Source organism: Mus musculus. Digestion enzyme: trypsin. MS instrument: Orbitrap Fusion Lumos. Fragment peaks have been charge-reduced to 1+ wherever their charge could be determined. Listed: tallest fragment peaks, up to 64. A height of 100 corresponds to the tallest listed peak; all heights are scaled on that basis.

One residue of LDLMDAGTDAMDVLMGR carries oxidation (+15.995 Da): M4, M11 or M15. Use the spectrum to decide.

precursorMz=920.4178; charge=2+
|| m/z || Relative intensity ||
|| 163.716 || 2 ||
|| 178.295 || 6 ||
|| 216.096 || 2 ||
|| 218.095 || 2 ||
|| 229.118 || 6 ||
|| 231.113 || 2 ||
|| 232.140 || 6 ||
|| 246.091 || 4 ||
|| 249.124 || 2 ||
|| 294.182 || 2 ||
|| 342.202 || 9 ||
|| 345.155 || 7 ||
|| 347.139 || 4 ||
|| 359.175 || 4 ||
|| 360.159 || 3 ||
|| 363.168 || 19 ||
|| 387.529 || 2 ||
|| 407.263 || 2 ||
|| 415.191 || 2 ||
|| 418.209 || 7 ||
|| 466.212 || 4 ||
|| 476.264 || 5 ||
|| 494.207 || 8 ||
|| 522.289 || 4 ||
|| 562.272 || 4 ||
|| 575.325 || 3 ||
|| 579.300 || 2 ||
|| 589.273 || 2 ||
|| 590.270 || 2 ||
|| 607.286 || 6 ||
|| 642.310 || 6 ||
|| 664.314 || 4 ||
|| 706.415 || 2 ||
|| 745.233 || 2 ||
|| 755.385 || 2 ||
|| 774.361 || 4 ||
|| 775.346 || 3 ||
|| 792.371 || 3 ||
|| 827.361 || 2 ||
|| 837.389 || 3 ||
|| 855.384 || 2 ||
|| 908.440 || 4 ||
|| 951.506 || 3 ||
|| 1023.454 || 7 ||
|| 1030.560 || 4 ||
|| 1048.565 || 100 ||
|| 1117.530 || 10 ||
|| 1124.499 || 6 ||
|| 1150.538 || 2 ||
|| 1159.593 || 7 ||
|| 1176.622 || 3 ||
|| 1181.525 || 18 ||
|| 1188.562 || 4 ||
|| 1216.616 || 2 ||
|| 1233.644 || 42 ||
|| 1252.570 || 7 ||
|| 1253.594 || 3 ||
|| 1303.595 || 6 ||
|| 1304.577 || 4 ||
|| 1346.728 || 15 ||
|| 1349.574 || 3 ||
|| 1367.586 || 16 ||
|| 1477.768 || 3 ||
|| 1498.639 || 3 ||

It sits on M11: LDLMDAGTDAM(ox)DVLMGR. The site that agrees with y4 at 476.264 and y5 at 575.325 is M11 and not M15. y11 at 1181.525, y12 at 1252.570 and y13 at 1367.586: consistent with M11, not with M4.

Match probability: 99%
What each peak is: 1181.525 y11, 1367.586 y13, 1117.530 y11-CH4SO, 342.202 b3, 1252.570 y12, 1023.454 y9, 1303.595 y13-CH4SO, 229.118 b2, 1124.499 y10, 232.140 y2, 476.264 y4, 908.440 y8, 1188.562 y12-CH4SO, 1498.639 y14, 1349.574 y13-H2O, 360.159 int(DLM), 837.389 y7, 575.325 y5